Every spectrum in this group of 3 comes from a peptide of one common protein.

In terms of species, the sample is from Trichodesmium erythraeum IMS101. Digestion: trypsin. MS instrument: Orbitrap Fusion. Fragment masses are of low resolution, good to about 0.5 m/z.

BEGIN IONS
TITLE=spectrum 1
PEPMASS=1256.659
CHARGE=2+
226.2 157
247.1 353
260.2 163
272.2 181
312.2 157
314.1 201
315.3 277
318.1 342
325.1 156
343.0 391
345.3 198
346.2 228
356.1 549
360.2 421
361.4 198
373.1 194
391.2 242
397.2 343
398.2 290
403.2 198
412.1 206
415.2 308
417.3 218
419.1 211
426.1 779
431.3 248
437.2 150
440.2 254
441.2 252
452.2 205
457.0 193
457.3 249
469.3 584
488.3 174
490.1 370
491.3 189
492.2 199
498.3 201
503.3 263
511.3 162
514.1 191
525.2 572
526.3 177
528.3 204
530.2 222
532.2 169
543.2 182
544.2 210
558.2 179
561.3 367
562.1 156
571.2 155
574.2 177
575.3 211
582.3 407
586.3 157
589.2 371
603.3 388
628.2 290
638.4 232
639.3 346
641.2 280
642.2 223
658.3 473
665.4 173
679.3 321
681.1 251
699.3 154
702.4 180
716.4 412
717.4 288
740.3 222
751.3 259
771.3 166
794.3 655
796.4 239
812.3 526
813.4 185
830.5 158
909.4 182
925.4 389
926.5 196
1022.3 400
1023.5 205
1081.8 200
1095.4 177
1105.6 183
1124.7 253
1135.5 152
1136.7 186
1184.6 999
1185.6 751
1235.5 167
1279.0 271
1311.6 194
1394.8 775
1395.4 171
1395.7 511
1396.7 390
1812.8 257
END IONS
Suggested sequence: GDAVM[+15.9949]VLSVDDPLPEEILTEILK
Certainty: confident
Could also be: none close
Peak annotations: y2 = 260.2, y3 = 373.1, y5 = 603.3, y6 = 716.4, y10 = 1184.6, y12 = 1394.8, b4 = 343.0, b5 = 490.1, b6 = 589.2, b7 = 702.4, y5-NH3 = 586.3, y6-NH3 = 699.3, b4-H2O = 325.1, b6-H2O = 571.2, b8-H2O = 771.3, y10 13C = 1185.6

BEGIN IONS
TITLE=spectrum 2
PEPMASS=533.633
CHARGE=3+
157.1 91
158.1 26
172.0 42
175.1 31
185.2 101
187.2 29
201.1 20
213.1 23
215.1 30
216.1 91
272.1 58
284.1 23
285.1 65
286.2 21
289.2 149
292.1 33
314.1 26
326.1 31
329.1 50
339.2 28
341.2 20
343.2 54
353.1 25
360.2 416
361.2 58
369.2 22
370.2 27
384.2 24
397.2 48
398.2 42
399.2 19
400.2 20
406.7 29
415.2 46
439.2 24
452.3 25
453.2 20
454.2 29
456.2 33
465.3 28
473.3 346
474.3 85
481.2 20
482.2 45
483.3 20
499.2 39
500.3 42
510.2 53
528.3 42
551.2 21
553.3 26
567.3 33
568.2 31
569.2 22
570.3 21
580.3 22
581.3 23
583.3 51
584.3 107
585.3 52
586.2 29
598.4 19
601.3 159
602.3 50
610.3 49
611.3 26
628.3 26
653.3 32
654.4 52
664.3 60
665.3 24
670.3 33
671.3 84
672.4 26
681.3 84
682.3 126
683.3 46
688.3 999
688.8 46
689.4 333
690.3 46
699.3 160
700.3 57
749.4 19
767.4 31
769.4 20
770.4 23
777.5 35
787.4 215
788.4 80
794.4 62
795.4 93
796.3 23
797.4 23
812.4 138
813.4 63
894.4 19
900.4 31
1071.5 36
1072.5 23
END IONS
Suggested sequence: LAETLGNLVSQLAGGR
Certainty: confident
Could also be: none close
Peak annotations: y1 = 175.1, y3 = 289.2, y4 = 360.2, y5 = 473.3, y6 = 601.3, y7 = 688.3, y8 = 787.4, y9 = 900.4, y11 = 1071.5, b2 = 185.2, b3 = 314.1, b4 = 415.2, b5 = 528.3, b7 = 699.3, b8 = 812.4, y2-NH3 = 215.1, y3-NH3 = 272.1, y4-NH3 = 343.2, y6-H2O = 583.3, y7-H2O = 670.3, b4-H2O = 397.2, b5-H2O = 510.2, b6-H2O = 567.3, b7-H2O = 681.3, b7-NH3 = 682.3, b8-NH3 = 795.4, a2 or y1-H2O = 157.1, y7-NH3 or a7 = 671.3, y4 13C = 361.2, y5 13C = 474.3, y6 13C = 602.3, b7-NH3 13C = 683.3, b7 13C = 700.3, y8 13C = 788.4, b8-NH3 13C = 796.3, b8 13C = 813.4, y11 13C = 1072.5

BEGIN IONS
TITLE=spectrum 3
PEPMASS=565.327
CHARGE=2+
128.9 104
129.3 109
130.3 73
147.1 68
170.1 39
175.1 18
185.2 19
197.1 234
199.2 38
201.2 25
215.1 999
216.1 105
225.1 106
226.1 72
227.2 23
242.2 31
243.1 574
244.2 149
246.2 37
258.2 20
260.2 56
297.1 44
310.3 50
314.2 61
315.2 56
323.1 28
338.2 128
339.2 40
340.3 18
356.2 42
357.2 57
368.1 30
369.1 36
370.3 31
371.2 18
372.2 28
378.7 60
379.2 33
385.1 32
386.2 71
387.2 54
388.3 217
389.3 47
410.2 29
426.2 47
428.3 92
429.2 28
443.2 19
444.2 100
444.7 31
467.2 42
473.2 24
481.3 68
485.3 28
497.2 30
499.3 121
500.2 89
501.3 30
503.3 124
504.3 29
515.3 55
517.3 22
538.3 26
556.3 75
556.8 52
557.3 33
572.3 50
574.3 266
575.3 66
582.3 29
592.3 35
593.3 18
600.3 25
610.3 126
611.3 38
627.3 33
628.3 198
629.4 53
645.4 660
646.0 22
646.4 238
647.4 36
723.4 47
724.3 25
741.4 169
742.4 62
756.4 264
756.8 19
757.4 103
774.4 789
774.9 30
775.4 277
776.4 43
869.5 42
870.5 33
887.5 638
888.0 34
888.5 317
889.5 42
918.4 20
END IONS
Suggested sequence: EIIEAADKLK
Certainty: confident
Could also be: none close
Peak annotations: y1 = 147.1, y2 = 260.2, y3 = 388.3, y4 = 503.3, y5 = 574.3, y6 = 645.4, y7 = 774.4, y8 = 887.5, y8 2+ = 444.2, b2 = 243.1, b3 = 356.2, b7 = 742.4, y2-H2O = 242.2, y6-NH3 = 628.3, y7-H2O = 756.4, y8-H2O = 869.5, b2-H2O = 225.1, b3-H2O = 338.2, b4-H2O = 467.2, b5-H2O = 538.3, a2 = 215.1, y3 13C = 389.3, y4 13C = 504.3, y5 13C = 575.3, y6-NH3 13C = 629.4

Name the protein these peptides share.
D-3-phosphoglycerate dehydrogenase (Tery_4196, Q10X24).

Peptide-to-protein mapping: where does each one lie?
EIIEAADKLK (56-65), LAETLGNLVSQLAGGR (331-346), GDAVMVLSVDDPLPEEILTEILK (493-515).

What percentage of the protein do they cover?
49 of the 527 residues, or 9%.